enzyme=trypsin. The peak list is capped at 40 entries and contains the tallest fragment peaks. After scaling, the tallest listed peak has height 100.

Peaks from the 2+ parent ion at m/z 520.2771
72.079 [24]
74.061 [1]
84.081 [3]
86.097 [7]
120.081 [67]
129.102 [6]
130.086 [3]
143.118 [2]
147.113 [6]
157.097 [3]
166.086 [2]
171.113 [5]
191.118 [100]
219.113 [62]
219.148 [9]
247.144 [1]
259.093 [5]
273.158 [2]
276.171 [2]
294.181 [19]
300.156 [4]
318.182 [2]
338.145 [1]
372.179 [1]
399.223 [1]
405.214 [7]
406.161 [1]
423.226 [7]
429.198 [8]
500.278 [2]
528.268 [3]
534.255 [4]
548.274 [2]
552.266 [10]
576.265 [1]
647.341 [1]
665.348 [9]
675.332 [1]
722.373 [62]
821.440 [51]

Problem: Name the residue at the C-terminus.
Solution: Lysine (K).

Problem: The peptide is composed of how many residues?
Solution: Length: 9 residues.

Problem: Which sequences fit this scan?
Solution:
#1 AFVGLEEFK	99%

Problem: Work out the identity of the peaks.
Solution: imm(V) = 72.079, imm(K-NH3) = 84.081, imm(L/I) = 86.097, imm(F) = 120.081, y1-H2O = 129.102, y1-NH3 = 130.086, internal GL-CO = 143.118, y1 = 147.113, internal VG = 157.097, internal GL = 171.113, a2 = 191.118, b2 = 219.113, internal FV-CO = 219.148, internal FV = 247.144, internal EE = 259.093, y2-H2O = 276.171, y2 = 294.181, internal GLE = 300.156, b3 = 318.182, internal LEE = 372.179, internal VGLE = 399.223, y3-H2O = 405.214, internal EEF = 406.161, y3 = 423.226, internal GLEE = 429.198, y4-H2O = 534.255, y4 = 552.266, y5-H2O = 647.341, y5 = 665.348, y6 = 722.373, y7 = 821.440

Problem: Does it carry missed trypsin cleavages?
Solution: Missed cleavages: none.

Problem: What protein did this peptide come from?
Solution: Vacuolar protein sorting-associated protein 28 (SMACR_04962, A0A8S9A003), residues 95 to 103.